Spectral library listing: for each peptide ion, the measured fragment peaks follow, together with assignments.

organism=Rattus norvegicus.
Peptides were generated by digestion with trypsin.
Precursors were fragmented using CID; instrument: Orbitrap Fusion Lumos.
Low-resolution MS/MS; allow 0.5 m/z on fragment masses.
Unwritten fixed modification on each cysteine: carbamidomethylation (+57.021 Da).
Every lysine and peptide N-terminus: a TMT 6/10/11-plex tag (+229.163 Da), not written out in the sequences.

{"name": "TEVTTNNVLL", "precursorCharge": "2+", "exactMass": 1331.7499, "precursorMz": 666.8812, "MZ": [245.22, 376.27, 429.13, 446.27, 447.27, 458.26, 495.27, 503.13, 522.03, 527.82, 530.73, 535.67, 540.22, 543.60, 544.82, 548.14, 557.27, 559.27, 560.22, 571.40, 572.46, 574.38, 575.95, 584.28, 585.59, 592.54, 593.30, 594.12, 599.12, 599.92, 600.74, 601.38, 610.23, 612.06, 617.58, 623.19, 631.51, 634.89, 640.67, 641.84, 643.24, 649.03, 650.22, 651.32, 652.85, 654.94, 656.00, 657.98, 660.65, 748.26, 762.32, 774.33, 785.50, 834.21, 838.30, 875.45, 887.38, 890.58, 912.45, 987.50, 989.52, 1086.63, 1088.58, 1089.47], "rel_int": [6, 3, 1, 3, 2, 2, 6, 2, 2, 1, 2, 1, 2, 3, 70, 3, 1, 8, 1, 1, 2, 2, 4, 2, 2, 8, 8, 2, 4, 2, 3, 100, 3, 1, 2, 9, 1, 2, 1, 2, 2, 7, 3, 1, 2, 5, 2, 34, 4, 3, 2, 4, 6, 3, 1, 2, 4, 4, 2, 1, 4, 2, 27, 3], "label": ["y2", "", "", "", "", "", "", "", "", "", "", "", "", "", "", "", "", "b3", "b3 isotope", "", "y5", "", "", "", "", "", "", "", "", "", "", "", "", "", "", "", "", "", "", "", "", "", "", "", "", "", "", "precursor-H2O++", "", "", "", "", "", "", "", "", "", "", "", "", "b7", "", "b8", "b8 isotope"]}
Probability: 0.99